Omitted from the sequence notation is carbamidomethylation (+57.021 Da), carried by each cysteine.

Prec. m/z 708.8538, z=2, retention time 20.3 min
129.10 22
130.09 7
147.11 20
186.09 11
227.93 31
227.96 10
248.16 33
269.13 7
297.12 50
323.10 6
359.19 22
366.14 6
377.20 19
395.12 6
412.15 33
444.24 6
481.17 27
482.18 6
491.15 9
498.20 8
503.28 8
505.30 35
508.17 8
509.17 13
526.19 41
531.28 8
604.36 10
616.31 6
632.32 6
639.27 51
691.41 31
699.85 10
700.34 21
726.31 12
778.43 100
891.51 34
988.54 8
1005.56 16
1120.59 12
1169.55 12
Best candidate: [Gln->pyro-Glu]-QGQDNLSSVKETK (0.99)
Modified residues: cyclisation to pyroglutamate on the N-terminus
Calculated monoisotopic mass: 1415.6892 Da
Cleavages seen: 10 of 12
From protein: Endoplasmic reticulum resident protein 29 (ERP29, A0A0P6J356)
Location: 183-195
Protein's organism: Heterocephalus glaber
Stretches of unproven order: Q1-Q3
Assigned peaks:
mz,ion
129.10,y1-H2O
130.09,y1-NH3
147.11,y1
186.09,GQ internal
248.16,y2
269.13,a3
297.12,b3
359.19,y3-H2O
377.20,y3
395.12,b4-NH3
412.15,b4
444.24,SVKE internal
498.20,a5
503.28,y9++
505.30,y4
508.17,b5-H2O
509.17,b5-NH3
526.19,b5
604.36,y5
616.31,y11-NH3++
639.27,b6
691.41,y6
699.85,p-H2O++
700.34,p-NH3++
726.31,b7
778.43,y7
891.51,y8
988.54,y9-NH3
1005.56,y9
1120.59,y10
1169.55,b11

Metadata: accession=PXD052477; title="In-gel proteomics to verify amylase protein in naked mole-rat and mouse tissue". The study's record names Mus musculus and Heterocephalus glaber. Sample conditions: extract: in-gel tryptic digest. The digest was prepared with trypsin. Spectra were acquired by HCD fragmentation; the instrument was Orbitrap Exploris 480.